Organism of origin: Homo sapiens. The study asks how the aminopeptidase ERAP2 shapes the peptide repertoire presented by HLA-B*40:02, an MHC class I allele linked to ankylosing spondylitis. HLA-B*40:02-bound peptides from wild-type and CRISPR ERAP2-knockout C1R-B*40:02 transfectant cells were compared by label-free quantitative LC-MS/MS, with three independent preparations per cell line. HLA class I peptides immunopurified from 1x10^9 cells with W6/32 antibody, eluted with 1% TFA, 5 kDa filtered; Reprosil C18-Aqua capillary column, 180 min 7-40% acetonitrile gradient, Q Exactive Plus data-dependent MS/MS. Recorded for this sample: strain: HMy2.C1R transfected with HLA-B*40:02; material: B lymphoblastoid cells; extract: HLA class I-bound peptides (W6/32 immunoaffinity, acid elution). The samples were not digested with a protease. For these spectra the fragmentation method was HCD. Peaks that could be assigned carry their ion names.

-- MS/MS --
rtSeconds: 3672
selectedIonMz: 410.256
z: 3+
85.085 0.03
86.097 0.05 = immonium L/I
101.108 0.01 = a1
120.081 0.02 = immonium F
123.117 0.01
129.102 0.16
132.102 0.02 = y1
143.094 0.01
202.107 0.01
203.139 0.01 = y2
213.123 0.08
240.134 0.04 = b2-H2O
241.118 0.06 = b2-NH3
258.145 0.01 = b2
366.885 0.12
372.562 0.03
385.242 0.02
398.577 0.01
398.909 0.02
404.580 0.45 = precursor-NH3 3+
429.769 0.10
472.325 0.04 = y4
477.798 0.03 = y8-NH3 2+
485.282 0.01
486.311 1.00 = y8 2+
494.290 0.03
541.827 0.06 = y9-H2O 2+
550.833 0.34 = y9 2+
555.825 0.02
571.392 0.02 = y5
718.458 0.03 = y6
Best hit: KEPRFVLRAL [99%]
Modified residues: none; Formula: C57H97N17O13; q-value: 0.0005; Precursor neutral mass: 1227.746 Da; Residues the ladder does not order: P3-R4, L7-R8